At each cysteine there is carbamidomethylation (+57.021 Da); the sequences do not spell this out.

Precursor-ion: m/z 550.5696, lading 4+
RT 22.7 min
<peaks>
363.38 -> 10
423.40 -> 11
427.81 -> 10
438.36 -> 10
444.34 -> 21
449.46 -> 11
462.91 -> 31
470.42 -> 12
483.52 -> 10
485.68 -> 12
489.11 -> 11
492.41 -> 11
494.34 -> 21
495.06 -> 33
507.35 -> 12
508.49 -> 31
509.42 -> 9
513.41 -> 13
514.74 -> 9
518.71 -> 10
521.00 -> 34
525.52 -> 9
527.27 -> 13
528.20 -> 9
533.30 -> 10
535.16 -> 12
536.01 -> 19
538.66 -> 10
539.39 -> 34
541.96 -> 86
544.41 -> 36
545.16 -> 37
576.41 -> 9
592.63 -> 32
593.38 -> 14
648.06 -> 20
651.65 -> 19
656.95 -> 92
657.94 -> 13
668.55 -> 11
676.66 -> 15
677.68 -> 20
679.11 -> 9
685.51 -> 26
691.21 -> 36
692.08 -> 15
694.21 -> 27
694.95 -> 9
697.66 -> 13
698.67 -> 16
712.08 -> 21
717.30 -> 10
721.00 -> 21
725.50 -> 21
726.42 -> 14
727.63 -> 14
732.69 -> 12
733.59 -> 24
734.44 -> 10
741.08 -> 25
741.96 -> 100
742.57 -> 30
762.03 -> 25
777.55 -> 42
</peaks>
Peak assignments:
  544.41 y10^2+
  741.96 y14^2+
  495.06 y14^3+
  691.21 y19^3+
  717.30 b6
  697.66 b13^2+
  762.03 b14^2+ +E
  508.49 b9^2+ or b14^3+
  592.63 b11^2+ or y11^2+
Peptide candidates:
#1 KCKVSNKGLPAPIEKTISKT (99%)
Modified residues: only the fixed ones
Theoretical neutral mass: 2198.2457 Da
Matched intensity: 23%
Backbone bonds with an ion: 5 of 19
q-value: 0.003
Protein match: Immunoglobulin heavy constant gamma 2 (IGHG2, P01859)
Species: Homo sapiens
Precursor neutral mass: 2198.249 Da
Specificity: one end was not made by the enzyme

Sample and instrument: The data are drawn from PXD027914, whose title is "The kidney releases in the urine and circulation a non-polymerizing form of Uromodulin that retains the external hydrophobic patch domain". Sampled organism(s): Homo sapiens. Experimental condition: method: Orbitrap Fusion Lumos, chymotrypsin digest, CID. The enzyme used for digestion was chymotrypsin. Fragmentation was done with CID. The fragment scans are low resolution (about ±0.5 m/z).